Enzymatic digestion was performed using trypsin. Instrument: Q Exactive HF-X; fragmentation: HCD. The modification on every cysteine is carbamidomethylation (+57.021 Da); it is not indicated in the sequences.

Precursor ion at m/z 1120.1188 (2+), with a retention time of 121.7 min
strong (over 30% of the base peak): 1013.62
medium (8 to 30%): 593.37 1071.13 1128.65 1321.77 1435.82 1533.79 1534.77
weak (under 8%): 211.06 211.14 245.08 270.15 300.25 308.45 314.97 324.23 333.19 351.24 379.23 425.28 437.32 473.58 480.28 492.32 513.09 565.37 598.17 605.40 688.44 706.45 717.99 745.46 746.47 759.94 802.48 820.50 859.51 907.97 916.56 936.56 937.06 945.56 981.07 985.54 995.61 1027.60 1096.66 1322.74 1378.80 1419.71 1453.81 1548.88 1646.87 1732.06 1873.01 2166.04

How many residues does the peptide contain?
24 residues long.

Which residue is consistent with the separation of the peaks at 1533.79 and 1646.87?
The step is 113.08; leucine or isoleucine (L/I) has residue mass 113.08 and matches it.

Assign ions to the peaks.
211.14: PL internal; 270.15: b3; 324.23: PLL internal; 351.24: y3; 437.32: PLLL internal; 480.28: b5; 565.37: a6; 593.37: b6; 605.40: PAPLLL internal; 688.44: b7-H2O; 706.45: b7; 745.46: b8-H2O; 802.48: b9-H2O; 820.50: b9; 916.56: y10; 936.56: y21-H3PO4++; 937.06: y21-H3PO4++ isotope; 985.54: y21++; 1013.62: y11; 1027.60: b12-H2O; 1071.13: p-H3PO4++; 1096.66: y12-H3PO4; 1128.65: b13-H3PO4; 1321.77: y15-H3PO4; 1322.74: b15-H3PO4; 1378.80: y16-H3PO4; 1435.82: y17-H3PO4; 1533.79: y17; 1534.77: b17; 1548.88: y18-H3PO4; 1646.87: y18

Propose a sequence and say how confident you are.
TPAPLLLGGPAGT(+79.97)PPGGGALLGLR(+6.02) - very high

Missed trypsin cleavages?
No site was missed.

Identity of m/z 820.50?
Identity of m/z 820.50: b9 - the first 9 residues (TPAPLLLGG), charge 1+.

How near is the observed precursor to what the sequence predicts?
Taking 1120.1189 as the calculated m/z, the error equals -0.1 ppm.